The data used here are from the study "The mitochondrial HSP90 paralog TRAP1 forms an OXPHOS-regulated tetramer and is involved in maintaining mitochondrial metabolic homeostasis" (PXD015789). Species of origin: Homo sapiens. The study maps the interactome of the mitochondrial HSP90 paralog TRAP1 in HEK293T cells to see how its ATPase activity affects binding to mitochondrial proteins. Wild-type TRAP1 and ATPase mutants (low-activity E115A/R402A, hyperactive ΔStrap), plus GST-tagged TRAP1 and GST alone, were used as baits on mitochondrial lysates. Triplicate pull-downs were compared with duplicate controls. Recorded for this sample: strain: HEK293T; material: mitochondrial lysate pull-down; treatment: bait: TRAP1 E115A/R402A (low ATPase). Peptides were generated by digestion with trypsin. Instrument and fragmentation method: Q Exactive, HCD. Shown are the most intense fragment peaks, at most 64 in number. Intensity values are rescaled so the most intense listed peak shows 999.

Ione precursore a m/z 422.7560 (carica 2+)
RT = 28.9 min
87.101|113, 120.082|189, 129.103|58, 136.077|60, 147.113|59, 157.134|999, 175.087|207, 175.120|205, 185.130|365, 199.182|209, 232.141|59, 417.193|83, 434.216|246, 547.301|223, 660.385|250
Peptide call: ALLLW(+15.99)GR
Estimated confidence: 0.90
Mods: oxidation on W5 | Elemental formula: C40H65N11O9 | Calculated mass: 843.4967 Da | Intensity explained: 73% | Cleavages seen: 5 of 6 | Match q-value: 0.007 | Source protein: Heat shock protein 75 kDa, mitochondrial (TRAP1, Q12931) | Location: 7-13 | Species: Homo sapiens | Measured neutral mass: 843.497 Da
Interpreted peaks: 157.134 a2; 185.130 b2; 660.385 y5; 434.216 y3; 547.301 y4; 175.120 y1; 417.193 y3-NH3; 232.141 y2